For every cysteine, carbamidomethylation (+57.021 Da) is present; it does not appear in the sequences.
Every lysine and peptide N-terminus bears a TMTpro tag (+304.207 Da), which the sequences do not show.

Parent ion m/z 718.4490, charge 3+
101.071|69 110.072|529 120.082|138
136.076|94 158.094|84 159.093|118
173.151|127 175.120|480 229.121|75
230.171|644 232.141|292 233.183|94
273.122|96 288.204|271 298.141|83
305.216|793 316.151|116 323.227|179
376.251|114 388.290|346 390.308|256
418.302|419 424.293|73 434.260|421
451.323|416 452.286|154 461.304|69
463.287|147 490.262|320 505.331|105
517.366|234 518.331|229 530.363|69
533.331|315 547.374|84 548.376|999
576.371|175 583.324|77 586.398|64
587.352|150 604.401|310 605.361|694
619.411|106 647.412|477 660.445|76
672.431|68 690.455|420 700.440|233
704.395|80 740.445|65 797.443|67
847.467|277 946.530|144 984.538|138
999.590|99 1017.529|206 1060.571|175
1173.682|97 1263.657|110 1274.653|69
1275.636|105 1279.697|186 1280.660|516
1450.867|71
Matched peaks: 451.323 y_1 +K, 548.376 y_2 +P, 547.374 y_4^2 +LK, 604.401 y_5^2 +N, 434.260 b_1 +E, 533.331 b_2 +V, 847.467 b_4 +WQ, 946.530 b_5 +V, 1060.571 b_6 +N, 530.363 y_2-H2O, 505.331 a_2, 101.071 Imm-Q, 159.093 Imm-W, 305.216 tag ion
Best hit: EVWQVNLKPK
Match probability: 0.99
Also possible: -
Formula: C82[13C]21H168N18[15N]6O24 | Theoretical neutral mass: 2152.3190 Da | Mass error: +2.9 ppm | Intensity explained: 30% | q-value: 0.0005 | Order taken from the database: W3-Q4, L7-K8

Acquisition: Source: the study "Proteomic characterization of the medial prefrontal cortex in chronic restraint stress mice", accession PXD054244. In terms of species, the sample is from Mus musculus. Experimental condition: material: medial prefrontal cortex. Proteins were subjected to digestion with trypsin. Instrument: Orbitrap Fusion Lumos.